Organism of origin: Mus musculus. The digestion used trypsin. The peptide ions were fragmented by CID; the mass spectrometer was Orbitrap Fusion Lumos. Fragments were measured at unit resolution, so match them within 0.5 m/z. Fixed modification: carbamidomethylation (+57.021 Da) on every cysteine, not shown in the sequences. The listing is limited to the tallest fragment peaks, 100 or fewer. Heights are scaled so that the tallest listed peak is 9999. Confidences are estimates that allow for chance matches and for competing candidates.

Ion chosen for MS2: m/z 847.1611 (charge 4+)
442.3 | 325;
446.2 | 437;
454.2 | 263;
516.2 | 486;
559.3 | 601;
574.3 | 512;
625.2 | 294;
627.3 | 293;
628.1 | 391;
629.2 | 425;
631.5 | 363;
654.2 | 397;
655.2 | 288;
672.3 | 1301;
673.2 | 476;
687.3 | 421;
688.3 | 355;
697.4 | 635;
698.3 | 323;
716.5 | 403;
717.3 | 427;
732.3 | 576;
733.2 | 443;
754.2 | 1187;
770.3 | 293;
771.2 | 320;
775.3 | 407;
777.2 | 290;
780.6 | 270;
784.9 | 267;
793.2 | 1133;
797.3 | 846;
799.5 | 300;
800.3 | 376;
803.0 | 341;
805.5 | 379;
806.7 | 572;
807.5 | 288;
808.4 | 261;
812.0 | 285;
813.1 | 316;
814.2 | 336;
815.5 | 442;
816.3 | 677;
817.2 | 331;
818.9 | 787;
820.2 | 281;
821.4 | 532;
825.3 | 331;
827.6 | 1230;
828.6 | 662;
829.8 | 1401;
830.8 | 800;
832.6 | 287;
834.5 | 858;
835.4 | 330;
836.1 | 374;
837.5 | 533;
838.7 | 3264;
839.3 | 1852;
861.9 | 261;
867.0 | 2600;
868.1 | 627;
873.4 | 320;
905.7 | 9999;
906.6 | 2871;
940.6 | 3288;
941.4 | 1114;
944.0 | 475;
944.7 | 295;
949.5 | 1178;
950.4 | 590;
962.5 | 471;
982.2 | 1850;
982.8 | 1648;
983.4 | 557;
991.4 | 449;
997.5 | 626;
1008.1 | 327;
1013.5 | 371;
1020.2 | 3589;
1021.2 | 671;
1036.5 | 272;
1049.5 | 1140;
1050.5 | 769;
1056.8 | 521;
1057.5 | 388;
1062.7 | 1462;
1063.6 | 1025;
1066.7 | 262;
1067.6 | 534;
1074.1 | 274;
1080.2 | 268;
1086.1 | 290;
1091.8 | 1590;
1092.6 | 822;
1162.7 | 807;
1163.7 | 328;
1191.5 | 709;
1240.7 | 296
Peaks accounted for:
b6 672.3
b6 isotope 673.2
b14^2+ 754.2
b15^2+ or y23^3+ 827.6
y15^2+ 838.7
y16^2+ 867.0
y25^3+ 905.7
y17^2+ 940.6
y28^3+ 1020.2
b10 1062.7
b10 isotope 1063.6
y30^3+ 1091.8
y21^2+ 1162.7
Hits:
#1 ISQIDDPHVGPAYIFGPDSN[+0.9840]SGQVAQYHFPK (prob. 50%)
#2 ISQIDDPHVGPAYIFGPDSNSGQVAQ[+0.9840]YHFPK (prob. 30%)
#3 ISQIDDPHVGPAYIFGPDSNSGQ[+0.9840]VAQYHFPK (prob. 10%)
Protein match: Collagen alpha-1(XVIII) chain (Col18a1, P39061); Residues: 507-537